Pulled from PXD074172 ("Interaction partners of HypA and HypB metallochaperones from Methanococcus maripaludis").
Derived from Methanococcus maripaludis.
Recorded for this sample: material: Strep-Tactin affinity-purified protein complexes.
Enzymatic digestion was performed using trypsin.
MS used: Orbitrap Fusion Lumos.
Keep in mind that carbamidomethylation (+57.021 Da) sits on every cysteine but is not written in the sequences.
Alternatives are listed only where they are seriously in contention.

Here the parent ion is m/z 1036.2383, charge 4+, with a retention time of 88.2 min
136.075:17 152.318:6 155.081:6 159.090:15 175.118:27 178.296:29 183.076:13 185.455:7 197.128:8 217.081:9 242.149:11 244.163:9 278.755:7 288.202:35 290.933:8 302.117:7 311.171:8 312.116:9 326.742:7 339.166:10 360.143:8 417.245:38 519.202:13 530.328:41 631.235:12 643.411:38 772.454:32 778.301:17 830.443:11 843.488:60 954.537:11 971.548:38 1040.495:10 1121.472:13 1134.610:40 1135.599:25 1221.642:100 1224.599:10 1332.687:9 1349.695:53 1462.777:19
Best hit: EAEDWFNTQTEELNQQVVSSSEQLQSYQAEIIELR
Match confidence: 0.90
Modified residues: none
Formula: C178H273N47O67
Theoretical neutral mass: 4140.9400 Da
Backbone bonds with an ion: 14 of 34
Neutral mass: 4140.924 Da
Peak identities:
imm. Y: 136.08
imm. W: 159.09
y1: 175.12
b2-18: 183.08
int SE: 217.08
int QL: 242.15
y2: 288.20
b3-18: 312.12
y3: 417.25
y4: 530.33
b5: 631.24
y5: 643.41
y6: 772.45
b6: 778.30
y7: 843.49
y8: 971.55
y9: 1134.61
y10: 1221.64
y11-17: 1332.69
y11: 1349.70
y12: 1462.78